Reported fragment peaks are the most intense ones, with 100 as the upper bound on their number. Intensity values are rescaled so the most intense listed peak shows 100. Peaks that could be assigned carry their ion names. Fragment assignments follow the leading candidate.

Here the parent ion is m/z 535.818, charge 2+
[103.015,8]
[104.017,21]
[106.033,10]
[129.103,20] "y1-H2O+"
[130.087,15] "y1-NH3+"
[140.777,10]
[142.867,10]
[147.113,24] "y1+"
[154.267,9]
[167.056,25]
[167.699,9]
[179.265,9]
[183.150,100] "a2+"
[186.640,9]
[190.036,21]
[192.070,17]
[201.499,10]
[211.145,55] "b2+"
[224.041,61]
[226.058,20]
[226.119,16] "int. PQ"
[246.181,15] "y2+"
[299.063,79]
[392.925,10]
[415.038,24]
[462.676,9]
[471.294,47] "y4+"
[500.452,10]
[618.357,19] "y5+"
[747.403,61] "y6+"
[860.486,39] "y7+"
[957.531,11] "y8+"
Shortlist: {"IPIEFPQVK": "secure"}
Modifications: none | Calculated mass: 1069.6172 Da | Species: Bacillus subtilis | Observed mass: 1069.621 Da

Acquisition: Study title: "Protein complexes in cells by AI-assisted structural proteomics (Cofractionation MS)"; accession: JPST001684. Source species: Bacillus subtilis subsp. subtilis str. 168. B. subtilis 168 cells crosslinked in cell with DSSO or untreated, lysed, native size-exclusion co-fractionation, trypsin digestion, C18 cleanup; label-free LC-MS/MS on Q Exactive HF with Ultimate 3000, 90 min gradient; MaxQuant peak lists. Conditions of this sample: strain: 168. Digestion was done with trypsin.